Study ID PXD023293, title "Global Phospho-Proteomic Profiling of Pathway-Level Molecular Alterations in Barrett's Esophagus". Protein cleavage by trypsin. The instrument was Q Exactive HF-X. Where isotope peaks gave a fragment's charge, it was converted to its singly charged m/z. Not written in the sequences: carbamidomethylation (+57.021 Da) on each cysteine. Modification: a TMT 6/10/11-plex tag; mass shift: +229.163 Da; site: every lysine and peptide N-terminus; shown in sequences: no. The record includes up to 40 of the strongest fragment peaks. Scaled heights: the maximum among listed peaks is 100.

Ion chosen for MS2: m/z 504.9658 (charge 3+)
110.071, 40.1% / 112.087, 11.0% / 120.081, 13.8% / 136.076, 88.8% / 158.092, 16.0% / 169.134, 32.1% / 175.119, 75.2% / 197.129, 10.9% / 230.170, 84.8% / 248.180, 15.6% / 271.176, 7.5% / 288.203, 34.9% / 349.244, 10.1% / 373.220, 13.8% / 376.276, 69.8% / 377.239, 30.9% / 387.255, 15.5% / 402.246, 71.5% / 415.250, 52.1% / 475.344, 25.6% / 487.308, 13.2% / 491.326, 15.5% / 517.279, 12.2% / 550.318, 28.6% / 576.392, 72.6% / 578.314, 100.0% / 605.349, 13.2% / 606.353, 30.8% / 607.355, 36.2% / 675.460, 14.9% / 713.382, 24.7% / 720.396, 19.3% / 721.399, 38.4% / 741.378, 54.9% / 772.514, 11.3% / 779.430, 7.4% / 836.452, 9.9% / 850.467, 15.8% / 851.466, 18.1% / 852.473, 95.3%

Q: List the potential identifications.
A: GGAYYPVTVK
Confidence: 99%

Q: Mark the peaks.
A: 376.276 (y1); 475.344 (y2); 576.392 (y3); 675.460 (y4); 772.514 (y5); 415.250 (b3); 578.314 (b4); 741.378 (b5); 387.255 (a3); 550.318 (a4); 713.382 (a5); 136.076 (Y immonium); 230.170 (cleaved tag)

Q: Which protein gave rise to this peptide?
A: Methylcrotonoyl-CoA carboxylase beta chain, mitochondrial (MCCC2, Q9HCC0), residues 142 to 151.